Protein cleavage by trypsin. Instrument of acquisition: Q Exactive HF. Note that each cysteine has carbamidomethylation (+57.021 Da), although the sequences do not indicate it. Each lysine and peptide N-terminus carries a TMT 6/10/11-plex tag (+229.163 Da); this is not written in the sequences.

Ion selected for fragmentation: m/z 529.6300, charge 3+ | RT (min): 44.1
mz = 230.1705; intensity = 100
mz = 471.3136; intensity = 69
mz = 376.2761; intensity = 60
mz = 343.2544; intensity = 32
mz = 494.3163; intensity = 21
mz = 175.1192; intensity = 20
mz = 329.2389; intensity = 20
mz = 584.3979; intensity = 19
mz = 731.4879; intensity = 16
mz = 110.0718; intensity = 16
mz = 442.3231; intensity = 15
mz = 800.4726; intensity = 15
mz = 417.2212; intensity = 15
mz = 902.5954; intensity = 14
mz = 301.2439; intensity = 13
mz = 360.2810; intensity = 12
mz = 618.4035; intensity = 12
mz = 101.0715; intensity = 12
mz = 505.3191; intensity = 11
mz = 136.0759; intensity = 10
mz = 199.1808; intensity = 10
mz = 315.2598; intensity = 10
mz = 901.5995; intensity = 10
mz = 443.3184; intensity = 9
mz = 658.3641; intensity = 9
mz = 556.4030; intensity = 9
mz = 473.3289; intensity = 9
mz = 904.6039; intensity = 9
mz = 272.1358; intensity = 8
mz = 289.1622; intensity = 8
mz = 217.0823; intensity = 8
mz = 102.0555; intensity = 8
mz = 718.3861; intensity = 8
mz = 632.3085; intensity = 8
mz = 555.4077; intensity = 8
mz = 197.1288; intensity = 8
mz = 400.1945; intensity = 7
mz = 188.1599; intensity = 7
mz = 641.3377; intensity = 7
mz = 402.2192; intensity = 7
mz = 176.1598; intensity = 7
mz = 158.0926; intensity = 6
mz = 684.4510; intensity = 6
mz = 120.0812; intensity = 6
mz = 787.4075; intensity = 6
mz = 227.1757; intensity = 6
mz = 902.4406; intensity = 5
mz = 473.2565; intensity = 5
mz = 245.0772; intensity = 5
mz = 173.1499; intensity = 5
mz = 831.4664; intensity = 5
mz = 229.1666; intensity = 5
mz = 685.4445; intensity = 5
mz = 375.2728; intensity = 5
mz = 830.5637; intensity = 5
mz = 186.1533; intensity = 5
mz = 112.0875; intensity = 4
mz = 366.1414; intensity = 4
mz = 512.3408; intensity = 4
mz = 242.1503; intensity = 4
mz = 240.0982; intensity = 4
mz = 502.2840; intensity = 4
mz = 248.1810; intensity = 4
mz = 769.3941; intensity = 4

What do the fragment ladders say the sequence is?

The precursor m/z of 529.6300 at charge 3+ translates to a neutral mass of 1585.868 Da.

y series, C-terminal end first, starting from the mass of water plus a proton (19.018):
y1 175.1192: +156.1014 = R
y2 289.1622: +114.0430 = N
y3 417.2212: +128.0590 = Q
y5 658.3641: +241.1429 = a gap, perhaps L/I + Q
y6 787.4075: +129.0434 = E
y7 902.4406: +115.0331 = D
Difference between MH+ and the last y ion: 684.43 = a stretch that the mass alone does not identify

Reading from the N-terminal end, the b series starts at a proton (1.007):
b1 343.2544: +342.2471 = L/I with the terminal +229.16
b2 471.3136: +128.0592 = Q
b3 584.3979: +113.0843 = L/I
b4 685.4445: +101.0466 = T
b5 800.4726: +115.0281 = D

Partial sequence: LQLTDE[241.1429 Da]QNR. Mass does not tell L from I, so L stands for either.

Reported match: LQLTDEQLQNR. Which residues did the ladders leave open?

241.1429 = QL (calculated 241.143)
Calculated mass 1585.863 Da; observed 1585.868 Da.

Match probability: 0.99
Annotation:
101.0715	imm(Q)
102.0555	imm(E)
112.0875	imm(R-NH3)
158.0926	y1-NH3
175.1192	y1
230.1705	whole tag
272.1358	y2-NH3
289.1622	y2
315.2598	a1
343.2544	b1
400.1945	y3-NH3
417.2212	y3
443.3184	a2
471.3136	b2
556.4030	a3
584.3979	b3
641.3377	y5-NH3
658.3641	y5
685.4445	b4
769.3941	y6-H2O
787.4075	y6
800.4726	b5
902.4406	y7